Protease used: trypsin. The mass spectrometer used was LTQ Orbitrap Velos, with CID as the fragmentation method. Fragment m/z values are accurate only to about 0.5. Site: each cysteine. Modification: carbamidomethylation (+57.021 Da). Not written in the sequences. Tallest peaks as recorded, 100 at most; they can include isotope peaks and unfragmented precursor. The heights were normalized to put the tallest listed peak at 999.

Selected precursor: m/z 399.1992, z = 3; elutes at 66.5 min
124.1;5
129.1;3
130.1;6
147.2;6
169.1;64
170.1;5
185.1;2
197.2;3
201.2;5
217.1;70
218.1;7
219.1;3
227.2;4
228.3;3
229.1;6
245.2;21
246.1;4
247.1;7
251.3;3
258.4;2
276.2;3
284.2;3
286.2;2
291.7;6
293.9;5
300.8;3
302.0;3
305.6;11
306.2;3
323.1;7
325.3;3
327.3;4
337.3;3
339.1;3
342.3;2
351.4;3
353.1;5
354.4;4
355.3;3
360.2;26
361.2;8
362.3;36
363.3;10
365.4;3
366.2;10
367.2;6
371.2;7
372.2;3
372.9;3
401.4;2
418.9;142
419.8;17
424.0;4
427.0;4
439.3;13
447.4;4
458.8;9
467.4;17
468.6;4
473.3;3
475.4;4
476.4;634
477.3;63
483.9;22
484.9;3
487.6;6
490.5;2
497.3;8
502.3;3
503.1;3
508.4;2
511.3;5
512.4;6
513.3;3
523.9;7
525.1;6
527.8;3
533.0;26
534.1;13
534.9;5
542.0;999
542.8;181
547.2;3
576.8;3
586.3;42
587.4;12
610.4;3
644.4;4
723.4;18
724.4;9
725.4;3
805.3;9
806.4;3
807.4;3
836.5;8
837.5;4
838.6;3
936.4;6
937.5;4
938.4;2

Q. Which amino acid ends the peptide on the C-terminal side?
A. Lysine, K.

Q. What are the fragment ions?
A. 217.1 -> a2, 245.2 -> b2, 360.2 -> b3, 361.2 -> b3+i, 362.3 -> y5(2+), 418.9 -> y6(2+), 476.4 -> y7(2+), 533.0 -> y8-18(2+), 542.0 -> y8(2+), 586.3 -> y4, 587.4 -> y4+i

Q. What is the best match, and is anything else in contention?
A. IMDLHFYEK (confidence 0.99)